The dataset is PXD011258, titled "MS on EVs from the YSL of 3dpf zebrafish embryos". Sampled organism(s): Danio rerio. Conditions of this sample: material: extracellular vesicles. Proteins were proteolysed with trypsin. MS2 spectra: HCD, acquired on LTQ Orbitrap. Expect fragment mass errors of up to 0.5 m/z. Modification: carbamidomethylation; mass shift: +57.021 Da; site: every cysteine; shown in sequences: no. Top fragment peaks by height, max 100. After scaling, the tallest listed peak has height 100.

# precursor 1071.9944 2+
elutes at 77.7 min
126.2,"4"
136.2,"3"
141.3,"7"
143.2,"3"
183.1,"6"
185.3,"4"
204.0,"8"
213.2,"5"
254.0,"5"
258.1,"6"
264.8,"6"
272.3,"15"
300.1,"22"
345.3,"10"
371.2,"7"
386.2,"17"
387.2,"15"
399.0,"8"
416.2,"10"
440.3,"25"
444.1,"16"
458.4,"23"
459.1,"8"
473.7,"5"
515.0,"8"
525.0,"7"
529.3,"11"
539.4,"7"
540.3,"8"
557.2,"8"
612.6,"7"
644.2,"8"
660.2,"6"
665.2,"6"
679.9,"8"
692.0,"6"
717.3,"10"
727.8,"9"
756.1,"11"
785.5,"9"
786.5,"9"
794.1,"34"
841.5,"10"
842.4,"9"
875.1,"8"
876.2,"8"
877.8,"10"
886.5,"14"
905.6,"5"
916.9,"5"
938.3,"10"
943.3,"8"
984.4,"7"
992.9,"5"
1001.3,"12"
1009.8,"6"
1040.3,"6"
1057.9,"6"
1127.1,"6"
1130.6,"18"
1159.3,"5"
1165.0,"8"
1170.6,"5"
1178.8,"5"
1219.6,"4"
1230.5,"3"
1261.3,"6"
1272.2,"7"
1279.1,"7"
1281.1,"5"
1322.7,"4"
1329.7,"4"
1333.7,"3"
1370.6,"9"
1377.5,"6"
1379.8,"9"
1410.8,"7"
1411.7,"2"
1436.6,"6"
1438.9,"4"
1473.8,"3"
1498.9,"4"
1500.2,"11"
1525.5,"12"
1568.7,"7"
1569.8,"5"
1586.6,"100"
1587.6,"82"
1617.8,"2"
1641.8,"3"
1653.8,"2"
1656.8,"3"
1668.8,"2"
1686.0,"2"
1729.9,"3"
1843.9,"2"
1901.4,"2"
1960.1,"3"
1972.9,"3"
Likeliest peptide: IWSAVPTEEEDEIEEPNR (confidence 0.99)
Chemical formula: C92H139N23O36
Monoisotopic mass: 2141.9753 Da
Error: -0.5 ppm
Bond coverage: 9 of 17
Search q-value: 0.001
Source protein: Ribosome biogenesis protein wdr12 (wdr12, Q6NX08)
Species: Danio rerio
Stretches of unproven order: I1-W2, S3-A4, P6-E9, E12-I13, P16-R18
Marked peaks: y13 1586.6 | y13 iso1 1587.6 | y13++ 794.1 | b4-H2O 440.3 | b4 458.4 | b2 300.1 | y9 1130.6 | y3 386.2 | a2 272.3 | y7 886.5 | y8 1001.3 | a5 529.3 | y11-H2O 1370.6 | y5 644.2 | b5 557.2 | y4 515.0 | y8-NH3 984.4 | y13-H2O 1568.7 | b5-H2O 539.4 | a15 1729.9 | y14-NH3 1668.8 | y16 1843.9